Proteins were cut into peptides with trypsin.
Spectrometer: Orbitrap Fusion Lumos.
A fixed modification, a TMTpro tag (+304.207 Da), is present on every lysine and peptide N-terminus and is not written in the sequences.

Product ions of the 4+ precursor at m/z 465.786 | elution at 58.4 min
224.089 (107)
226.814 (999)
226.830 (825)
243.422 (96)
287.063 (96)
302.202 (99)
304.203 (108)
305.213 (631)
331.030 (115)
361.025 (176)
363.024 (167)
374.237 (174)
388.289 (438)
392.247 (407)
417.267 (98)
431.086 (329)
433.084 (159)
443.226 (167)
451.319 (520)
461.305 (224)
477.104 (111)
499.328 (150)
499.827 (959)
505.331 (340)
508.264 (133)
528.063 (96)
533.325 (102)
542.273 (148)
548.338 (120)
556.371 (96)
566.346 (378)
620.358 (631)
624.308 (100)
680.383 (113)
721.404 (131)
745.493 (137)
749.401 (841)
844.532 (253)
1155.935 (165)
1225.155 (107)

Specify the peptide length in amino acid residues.
It has 8 residues.

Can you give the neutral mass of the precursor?
By the relation M = (m/z − 1.00728) × 4, M is 1859.115 Da.

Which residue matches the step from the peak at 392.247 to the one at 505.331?
Between the peaks lies a gap of 113.084, matching leucine or isoleucine (L/I), for which the residue mass is 113.084.

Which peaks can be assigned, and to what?
  499.83 y3^2
  749.40 b4
  305.21 tag ion
  620.36 b3
  451.32 y1
  392.25 b1
  566.35 y2
  505.33 b2
  721.40 a4
  548.34 y2-H2O
  556.37 y4^2

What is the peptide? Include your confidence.
SLDEIKDK, high, 99%